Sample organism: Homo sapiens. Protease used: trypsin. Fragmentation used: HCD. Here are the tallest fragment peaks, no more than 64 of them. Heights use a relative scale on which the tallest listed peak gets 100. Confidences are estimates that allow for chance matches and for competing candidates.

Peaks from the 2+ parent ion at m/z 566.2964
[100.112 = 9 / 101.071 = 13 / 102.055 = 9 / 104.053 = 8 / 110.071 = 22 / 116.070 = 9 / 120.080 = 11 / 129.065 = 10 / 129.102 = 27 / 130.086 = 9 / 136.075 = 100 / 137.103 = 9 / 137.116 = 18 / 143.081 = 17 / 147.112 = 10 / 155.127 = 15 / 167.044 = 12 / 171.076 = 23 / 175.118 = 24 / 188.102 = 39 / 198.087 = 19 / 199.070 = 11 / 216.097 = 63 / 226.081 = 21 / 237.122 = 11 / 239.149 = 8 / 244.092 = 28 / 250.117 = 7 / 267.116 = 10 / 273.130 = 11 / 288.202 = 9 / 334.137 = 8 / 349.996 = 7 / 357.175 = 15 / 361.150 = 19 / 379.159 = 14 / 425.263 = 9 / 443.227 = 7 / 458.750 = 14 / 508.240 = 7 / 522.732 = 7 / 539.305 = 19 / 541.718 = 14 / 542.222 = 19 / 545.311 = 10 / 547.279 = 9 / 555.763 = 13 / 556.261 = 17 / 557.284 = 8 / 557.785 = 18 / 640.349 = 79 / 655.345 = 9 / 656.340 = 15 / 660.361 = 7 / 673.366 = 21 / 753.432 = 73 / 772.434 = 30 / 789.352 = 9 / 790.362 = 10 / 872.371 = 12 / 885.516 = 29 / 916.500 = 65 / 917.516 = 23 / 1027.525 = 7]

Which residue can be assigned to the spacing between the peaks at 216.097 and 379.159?
The residue mass of tyrosine (Y) is 163.063, which matches the gap of 163.062.

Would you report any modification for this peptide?
No.

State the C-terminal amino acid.
R, that is, arginine.

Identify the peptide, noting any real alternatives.
NTYLTNHLR, secure

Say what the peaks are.
imm. Y 136.075; y(5) 640.349; y(6) 753.432; y(7) 916.500; b(2) 216.097; a(2) 188.102; y(1) 175.118; imm. H 110.071; y(4) 539.305; b(2)-18 198.087; b(3)-18 361.150; precursor-17^2+ 557.785; y(7)^2+ 458.750; b(3) 379.159; b(2)-17 199.070; y(3) 425.263; y(2) 288.202